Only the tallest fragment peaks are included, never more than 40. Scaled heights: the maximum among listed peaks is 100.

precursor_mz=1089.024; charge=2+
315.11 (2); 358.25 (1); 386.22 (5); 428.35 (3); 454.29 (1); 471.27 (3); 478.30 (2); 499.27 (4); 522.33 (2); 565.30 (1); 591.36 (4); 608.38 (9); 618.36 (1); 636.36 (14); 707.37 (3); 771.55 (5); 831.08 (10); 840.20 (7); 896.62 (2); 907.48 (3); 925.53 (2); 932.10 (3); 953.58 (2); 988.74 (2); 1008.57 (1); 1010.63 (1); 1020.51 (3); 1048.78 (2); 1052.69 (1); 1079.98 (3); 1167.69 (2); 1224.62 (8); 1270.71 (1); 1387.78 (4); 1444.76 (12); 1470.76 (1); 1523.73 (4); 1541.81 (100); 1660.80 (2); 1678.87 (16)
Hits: none found
Measured neutral mass: 2176.033 Da

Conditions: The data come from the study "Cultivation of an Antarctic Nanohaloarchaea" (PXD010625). Sample conditions: run type: fraction series; organism: Candidatus Nanohaloarchaeum antarcticus with Halorubrum lacusprofundi (enrichment co-culture); material: cells (whole cell protein extract); extract: SDS-PAGE gel slice, in-gel trypsin digest; fraction: gel slice 95-175 kDa. Protein cleavage by trypsin. Run on Orbitrap Fusion Lumos. Fragment masses are of low resolution, good to about 0.5 m/z.